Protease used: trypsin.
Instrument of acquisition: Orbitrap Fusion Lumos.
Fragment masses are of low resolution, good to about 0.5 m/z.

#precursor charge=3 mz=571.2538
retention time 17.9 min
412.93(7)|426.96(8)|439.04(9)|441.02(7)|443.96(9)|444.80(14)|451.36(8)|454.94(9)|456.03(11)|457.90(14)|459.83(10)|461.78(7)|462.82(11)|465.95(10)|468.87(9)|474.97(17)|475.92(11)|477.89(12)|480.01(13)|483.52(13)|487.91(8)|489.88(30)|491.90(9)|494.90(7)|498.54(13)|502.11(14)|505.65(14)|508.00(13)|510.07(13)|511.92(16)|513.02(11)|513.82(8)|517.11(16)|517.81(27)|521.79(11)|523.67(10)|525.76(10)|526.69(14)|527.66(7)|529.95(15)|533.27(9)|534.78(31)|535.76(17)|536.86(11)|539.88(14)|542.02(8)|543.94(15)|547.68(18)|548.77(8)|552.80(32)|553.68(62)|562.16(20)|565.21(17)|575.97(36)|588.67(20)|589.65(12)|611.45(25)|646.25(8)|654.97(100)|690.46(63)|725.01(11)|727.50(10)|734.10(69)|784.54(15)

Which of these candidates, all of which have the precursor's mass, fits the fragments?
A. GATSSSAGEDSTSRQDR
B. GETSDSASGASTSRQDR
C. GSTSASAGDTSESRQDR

GSTSASAGDTSESRQDR, listed as C.

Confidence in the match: secure
Matched peaks: b11^2 461.78, y8^2 or y14^3 489.88, b7 562.16, y10^2 575.97, y11^2 611.45, y12^2 654.97, y13^2 690.46, y14^2 734.10, y15^2 784.54